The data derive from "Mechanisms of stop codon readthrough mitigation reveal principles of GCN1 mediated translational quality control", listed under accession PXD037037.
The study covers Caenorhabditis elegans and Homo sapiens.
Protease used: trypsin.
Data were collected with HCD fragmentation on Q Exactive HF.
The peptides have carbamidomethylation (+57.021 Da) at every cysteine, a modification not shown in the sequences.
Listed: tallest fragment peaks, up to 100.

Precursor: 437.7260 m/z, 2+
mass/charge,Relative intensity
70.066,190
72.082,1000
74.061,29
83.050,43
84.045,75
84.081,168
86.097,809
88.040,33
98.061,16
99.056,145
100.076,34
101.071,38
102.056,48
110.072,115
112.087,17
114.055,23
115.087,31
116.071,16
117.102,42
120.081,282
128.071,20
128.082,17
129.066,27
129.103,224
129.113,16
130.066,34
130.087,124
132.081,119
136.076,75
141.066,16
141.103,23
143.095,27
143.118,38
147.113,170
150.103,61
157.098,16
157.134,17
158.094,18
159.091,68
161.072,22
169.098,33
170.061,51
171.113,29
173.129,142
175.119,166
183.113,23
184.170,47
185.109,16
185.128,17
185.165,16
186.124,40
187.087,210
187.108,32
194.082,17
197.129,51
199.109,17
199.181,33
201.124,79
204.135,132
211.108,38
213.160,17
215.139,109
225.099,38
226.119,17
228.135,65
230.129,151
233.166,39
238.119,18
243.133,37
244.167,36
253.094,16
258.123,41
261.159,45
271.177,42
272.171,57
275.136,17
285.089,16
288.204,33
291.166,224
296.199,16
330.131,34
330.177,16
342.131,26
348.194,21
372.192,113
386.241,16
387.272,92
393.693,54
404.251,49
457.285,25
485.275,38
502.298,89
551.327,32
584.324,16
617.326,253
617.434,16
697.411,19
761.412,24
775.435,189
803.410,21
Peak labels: immonium V at 72.082; immonium L/I at 86.097; y_5 at 617.326; y_1 at 175.119; a_2 at 230.129; y_3 at 387.272; y_4 at 502.298; immonium W at 159.091; y_6-NH3(2+) at 393.693; y_2-NH3 at 271.177; b_2 at 258.123; y_4-NH3 at 485.275; internal-DDV at 330.131; y_2 at 288.204; immonium D at 88.040; y_6 at 803.410; y_1-NH3 at 158.094; immonium R-NH3 at 112.087; immonium R at 129.113
Peptide: AWDDVIR
Probability: 99%
Modified residues: none; Chemical formula: C39H59N11O12; Matched intensity: 39%; Bond coverage: 6 of 6; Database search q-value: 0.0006; Protein: U3 small nucleolar ribonucleoprotein protein MPP10 (CELE_Y75B8A.7, Q9XW58); Position in protein: 413-419